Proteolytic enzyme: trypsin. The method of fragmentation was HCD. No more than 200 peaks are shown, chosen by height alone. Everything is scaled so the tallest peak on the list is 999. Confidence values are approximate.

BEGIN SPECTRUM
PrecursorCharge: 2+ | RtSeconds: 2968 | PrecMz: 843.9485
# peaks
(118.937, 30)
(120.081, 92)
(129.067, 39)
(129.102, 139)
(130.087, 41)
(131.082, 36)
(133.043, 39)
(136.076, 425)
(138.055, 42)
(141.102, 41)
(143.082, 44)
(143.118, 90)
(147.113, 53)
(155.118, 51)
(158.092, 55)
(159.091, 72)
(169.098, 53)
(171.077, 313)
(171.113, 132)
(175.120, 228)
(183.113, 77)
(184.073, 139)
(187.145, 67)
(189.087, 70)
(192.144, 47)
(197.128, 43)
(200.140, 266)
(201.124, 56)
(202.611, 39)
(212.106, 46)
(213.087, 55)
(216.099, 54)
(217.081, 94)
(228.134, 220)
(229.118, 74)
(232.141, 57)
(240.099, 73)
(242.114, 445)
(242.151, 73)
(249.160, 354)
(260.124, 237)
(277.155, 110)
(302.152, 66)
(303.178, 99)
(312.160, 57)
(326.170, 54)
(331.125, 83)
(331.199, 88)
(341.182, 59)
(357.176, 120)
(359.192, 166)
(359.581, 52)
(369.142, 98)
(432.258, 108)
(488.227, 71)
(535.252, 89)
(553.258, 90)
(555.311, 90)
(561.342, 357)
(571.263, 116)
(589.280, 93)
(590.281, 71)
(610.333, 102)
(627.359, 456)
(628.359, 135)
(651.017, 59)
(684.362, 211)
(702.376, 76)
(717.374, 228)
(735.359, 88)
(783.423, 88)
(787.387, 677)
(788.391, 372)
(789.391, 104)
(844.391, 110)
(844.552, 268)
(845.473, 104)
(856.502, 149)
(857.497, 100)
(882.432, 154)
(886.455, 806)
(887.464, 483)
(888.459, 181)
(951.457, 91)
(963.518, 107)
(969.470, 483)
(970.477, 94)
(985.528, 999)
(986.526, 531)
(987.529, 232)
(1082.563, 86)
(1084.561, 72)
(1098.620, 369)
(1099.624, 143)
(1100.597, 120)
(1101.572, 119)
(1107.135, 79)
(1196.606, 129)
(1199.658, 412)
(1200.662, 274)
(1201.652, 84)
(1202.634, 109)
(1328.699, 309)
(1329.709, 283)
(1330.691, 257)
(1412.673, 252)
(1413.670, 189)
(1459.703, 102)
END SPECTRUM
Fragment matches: 175.120 [y1] | 303.178 [y2] | 627.359 [y5] | 787.387 [y6] | 886.455 [y7] | 985.528 [y8] | 1098.620 [y9] | 1199.658 [y10] | 1328.699 [y11] | 189.087 [b2] | 260.124 [b3] | 359.192 [b4] | 589.280 [b6] | 702.376 [b7] | 158.092 [y1-NH3] | 610.333 [y5-NH3] | 171.077 [b2-H2O] | 242.114 [b3-H2O] | 341.182 [b4-H2O] | 684.362 [b7-H2O] | 783.423 [b8-H2O] | 331.199 [a4] | 143.118 [AV-CO internal] | 171.113 [AV internal] | 200.140 [LN-CO internal] | 201.124 [VE-CO internal] | 228.134 [LN internal] | 229.118 [VE internal] | 133.043 [imm(C(cam))] | 590.281 [b6 13C] | 628.359 [y5 13C] | 788.391 [y6 13C] | 789.391 [y6 13C2] | 887.464 [y7 13C] | 888.459 [y7 13C2] | 986.526 [y8 13C] | 987.529 [y8 13C2] | 1099.624 [y9 13C] | 1200.662 [y10 13C] | 1329.709 [y11 13C]
ID: STAVETLVVC(cam)PLNQR
Reliability: high, 99%
Formula: C71H123N21O24S
Theoretical neutral mass: 1685.8771 Da